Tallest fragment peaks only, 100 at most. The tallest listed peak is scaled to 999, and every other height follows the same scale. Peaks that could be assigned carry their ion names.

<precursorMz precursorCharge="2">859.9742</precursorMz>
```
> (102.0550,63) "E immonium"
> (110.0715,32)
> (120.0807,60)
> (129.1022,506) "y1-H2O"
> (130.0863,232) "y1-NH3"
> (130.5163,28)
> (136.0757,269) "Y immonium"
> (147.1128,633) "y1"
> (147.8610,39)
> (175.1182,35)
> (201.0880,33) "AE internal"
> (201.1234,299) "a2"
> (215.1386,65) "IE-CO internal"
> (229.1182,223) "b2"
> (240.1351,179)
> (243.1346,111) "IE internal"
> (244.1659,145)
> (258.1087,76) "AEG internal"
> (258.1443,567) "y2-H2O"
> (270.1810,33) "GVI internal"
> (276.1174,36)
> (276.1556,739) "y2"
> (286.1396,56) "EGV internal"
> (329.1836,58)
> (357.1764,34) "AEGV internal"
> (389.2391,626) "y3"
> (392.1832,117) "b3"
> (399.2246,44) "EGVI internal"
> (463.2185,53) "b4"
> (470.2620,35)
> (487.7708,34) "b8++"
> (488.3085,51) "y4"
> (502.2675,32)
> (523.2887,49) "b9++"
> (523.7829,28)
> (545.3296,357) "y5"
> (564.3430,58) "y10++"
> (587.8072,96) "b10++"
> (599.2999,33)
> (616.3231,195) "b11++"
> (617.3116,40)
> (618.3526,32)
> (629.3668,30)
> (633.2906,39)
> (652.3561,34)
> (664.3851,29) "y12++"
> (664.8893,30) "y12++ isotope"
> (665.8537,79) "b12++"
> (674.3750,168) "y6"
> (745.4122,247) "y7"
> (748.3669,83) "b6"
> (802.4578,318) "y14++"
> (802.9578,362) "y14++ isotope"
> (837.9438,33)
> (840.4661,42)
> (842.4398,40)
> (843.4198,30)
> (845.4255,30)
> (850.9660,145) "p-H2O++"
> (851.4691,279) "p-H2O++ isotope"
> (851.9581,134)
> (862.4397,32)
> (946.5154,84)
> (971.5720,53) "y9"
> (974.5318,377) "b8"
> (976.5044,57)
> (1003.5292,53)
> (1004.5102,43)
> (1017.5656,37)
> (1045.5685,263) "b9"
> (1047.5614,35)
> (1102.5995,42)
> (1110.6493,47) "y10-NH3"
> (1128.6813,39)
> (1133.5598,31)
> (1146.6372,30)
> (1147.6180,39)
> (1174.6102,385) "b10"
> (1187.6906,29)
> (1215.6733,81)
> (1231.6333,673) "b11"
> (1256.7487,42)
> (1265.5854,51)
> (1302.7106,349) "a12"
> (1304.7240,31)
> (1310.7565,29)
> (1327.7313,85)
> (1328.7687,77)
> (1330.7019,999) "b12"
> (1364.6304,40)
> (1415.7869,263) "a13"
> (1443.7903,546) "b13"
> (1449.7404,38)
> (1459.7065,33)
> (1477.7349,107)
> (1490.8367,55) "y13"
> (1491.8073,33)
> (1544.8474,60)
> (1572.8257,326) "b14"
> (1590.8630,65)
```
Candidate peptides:
* DIYAERLLAEGVIEK | confident
Modified residues: none
Chemical formula: C77H127N19O25
Precursor error: +5.1 ppm
Matched intensity: 82%
Backbone bonds with an ion: 13 of 14
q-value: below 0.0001
Protein: oxoglutarate dehydrogenase (succinyl-transferring) (Celly_1820, F0RC09)
Position in protein: 466-480
Species: Cellulophaga lytica
Stretches of unproven order: none

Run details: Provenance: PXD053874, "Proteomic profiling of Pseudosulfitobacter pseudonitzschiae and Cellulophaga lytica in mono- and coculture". Organisms in this study: Cellulophaga lytica and Pseudosulfitobacter pseudonitzschiae. The sample: material: cells from agar colonies; medium: RMAR agar (1.2% agar). enzyme=trypsin. MS instrument: Orbitrap Exploris 480 | fragmentation: HCD.